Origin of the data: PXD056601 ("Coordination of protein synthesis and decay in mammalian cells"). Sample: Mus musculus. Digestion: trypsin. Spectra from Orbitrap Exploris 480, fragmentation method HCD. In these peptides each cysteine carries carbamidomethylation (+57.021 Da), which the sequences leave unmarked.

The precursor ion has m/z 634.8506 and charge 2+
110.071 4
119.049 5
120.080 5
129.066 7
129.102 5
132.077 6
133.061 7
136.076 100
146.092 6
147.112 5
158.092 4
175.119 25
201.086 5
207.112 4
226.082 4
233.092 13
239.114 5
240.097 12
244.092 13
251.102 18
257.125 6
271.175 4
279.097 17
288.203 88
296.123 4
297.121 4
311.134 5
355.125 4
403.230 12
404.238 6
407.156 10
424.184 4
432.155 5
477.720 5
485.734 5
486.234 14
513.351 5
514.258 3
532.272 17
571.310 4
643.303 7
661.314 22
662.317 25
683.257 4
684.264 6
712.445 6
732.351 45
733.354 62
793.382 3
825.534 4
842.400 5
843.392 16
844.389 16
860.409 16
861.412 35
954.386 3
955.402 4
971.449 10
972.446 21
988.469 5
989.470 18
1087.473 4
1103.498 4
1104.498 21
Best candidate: ENAELAQPLRK
Assignment confidence: 90%
Calculated monoisotopic mass: 1267.6884 Da | Mass error: -1.4 ppm | Intensity explained: 5% | Protein match: Afadin (Afdn, Q9QZQ1) | Location: 993-1003 | Taxon: Mus musculus
What each peak is: 129.10 y1-H2O, 147.11 y1, 226.08 b2-H2O, 244.09 b2, 297.12 b3-H2O, 513.35 y4, 712.45 y6, 825.53 y7
Probable co-eluting peptide: YDQQAEEDLR, charge 2, m/z 633.78; its peaks: 175.12 y1, 279.10 b2, 288.20 y2, 403.23 y3, 407.16 b3, 532.27 y4, 661.31 y5, 732.35 y6, 860.41 y7, 988.47 y8, 1103.50 y9